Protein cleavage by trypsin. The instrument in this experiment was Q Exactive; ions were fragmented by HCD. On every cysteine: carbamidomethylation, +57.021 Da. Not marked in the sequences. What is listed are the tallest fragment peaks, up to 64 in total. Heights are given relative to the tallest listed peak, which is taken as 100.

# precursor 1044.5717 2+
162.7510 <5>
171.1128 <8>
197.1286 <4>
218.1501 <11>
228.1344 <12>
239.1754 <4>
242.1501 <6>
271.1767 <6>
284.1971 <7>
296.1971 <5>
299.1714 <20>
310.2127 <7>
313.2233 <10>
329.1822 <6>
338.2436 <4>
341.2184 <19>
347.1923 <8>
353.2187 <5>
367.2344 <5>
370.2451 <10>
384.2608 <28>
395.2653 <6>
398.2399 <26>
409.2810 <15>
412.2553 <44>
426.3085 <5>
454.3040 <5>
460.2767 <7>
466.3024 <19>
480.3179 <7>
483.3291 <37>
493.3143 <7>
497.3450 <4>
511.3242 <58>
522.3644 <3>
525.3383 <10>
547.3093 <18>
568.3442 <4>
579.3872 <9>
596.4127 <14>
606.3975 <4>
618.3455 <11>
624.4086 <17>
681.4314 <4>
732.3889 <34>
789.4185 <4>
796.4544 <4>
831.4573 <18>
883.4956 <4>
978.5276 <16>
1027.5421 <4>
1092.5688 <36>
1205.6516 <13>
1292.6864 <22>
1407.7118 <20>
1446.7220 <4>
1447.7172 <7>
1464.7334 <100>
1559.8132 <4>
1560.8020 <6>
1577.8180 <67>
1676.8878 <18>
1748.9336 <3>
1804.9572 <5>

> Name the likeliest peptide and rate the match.
GLLGAVLGDSINFVNASLEAK, 0.99

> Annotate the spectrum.
ion	m/z
b2	171.11
y2	218.15
internal IN	228.13
internal LGA	242.15
b3	284.20
a4	313.22
y3-H2O	329.18
b4	341.22
y3	347.19
a5	384.26
b5	412.26
y4	460.28
a6	483.33
b6-H2O	493.31
b6	511.32
y5	547.31
a7	596.41
b7-H2O	606.40
y6	618.35
b7	624.41
b8	681.43
y7	732.39
y15^2	789.42
b9	796.45
y8	831.46
b10	883.50
y9	978.53
y10	1092.57
y11	1205.65
y12	1292.69
y13	1407.71
y14-H2O	1446.72
y14-NH3	1447.72
y14	1464.73
y15-H2O	1559.81
y15-NH3	1560.80
y15	1577.82
y16	1676.89
y18	1804.96

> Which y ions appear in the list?
y2, y3, y4, y5, y6, y7, y8, y9, y10, y11, y12, y13, y14, y15, y16 and y18.